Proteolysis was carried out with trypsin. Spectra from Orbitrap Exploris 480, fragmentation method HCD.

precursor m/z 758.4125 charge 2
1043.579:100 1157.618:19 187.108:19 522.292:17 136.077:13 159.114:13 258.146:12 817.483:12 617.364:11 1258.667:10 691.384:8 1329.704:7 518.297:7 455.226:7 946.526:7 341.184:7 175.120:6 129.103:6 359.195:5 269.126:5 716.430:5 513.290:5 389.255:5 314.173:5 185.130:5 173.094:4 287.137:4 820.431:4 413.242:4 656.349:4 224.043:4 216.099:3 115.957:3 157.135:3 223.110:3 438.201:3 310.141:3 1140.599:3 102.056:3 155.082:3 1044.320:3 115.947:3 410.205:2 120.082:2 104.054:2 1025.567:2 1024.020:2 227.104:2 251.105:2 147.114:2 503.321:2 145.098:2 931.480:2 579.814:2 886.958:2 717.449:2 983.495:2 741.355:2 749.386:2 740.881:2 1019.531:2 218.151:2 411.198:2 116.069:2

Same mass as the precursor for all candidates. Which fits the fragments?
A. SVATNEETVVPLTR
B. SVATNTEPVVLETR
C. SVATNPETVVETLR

SVATNPETVVETLR, listed as C. b and y ions matched to peaks: 10 for A, 12 for B and 15 for C.

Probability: 90%
Fragment assignments: 1043.579 -> y9, 1157.618 -> y10, 187.108 -> b2, 522.292 -> y9++, 159.114 -> a2, 258.146 -> b3, 817.483 -> y7, 617.364 -> y5, 1258.667 -> y11, 1329.704 -> y12, 518.297 -> y4, 455.226 -> b5-H2O, 946.526 -> y8, 341.184 -> b4-H2O, 175.120 -> y1, 359.195 -> b4, 269.126 -> internal-ATN-H2O, 716.430 -> y6, 513.290 -> y9-H2O++, 389.255 -> y3, 173.094 -> internal-AT, 287.137 -> internal-ATN, 656.349 -> y12-H2O++, 216.099 -> internal-TN, 1140.599 -> y10-NH3, 102.056 -> Imm-E, 155.082 -> internal-AT-H2O, 1025.567 -> y9-H2O, 227.104 -> internal-PE, 145.098 -> internal-AT-CO